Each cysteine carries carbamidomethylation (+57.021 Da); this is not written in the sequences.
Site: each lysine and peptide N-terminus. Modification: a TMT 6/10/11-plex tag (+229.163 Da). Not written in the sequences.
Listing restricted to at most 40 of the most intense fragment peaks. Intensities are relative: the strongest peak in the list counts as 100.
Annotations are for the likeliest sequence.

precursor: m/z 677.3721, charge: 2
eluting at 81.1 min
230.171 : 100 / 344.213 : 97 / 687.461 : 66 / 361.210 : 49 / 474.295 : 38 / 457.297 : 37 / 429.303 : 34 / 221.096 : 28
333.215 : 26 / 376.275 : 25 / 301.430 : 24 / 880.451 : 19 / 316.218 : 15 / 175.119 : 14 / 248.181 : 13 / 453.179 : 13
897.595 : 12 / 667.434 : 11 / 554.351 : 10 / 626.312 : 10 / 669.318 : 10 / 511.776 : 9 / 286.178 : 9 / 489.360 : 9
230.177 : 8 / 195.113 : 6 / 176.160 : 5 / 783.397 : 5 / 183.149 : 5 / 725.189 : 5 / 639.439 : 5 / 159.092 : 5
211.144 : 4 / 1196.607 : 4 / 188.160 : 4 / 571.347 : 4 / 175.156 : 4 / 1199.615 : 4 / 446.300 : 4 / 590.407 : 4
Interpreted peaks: y1 +R = 175.12, y6 = 783.40, y7 +P = 880.45, b1 +M = 361.21, b2 +L = 474.30, b3 +P = 571.35, y5-NH3 = 669.32, a1 = 333.22, a2 = 446.30, immonium W = 159.09, whole tag = 230.17
Hits:
1) MLPPPPMWR 99%
Mods: only the fixed ones; Elemental formula: C61[13C]4H101N14[15N]O12S2; Theoretical neutral mass: 1352.7300 Da; Intensity explained: 36%; Cleavages seen: 4 of 8; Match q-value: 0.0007; Species: Mus musculus

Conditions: The sample was obtained from Mus musculus. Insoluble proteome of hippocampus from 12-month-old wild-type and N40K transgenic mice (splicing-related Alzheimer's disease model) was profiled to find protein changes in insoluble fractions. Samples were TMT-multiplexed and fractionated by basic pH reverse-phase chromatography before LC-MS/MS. Recorded for this sample: run type: fraction series; material: hippocampus; time: 12 months of age; extract: RIPA-insoluble fraction (8 M urea, 2% SDS); tmt mix: wild type and N40K transgenic; fraction: 34. The digestion used trypsin. MS instrument: Q Exactive HF | fragmentation: HCD.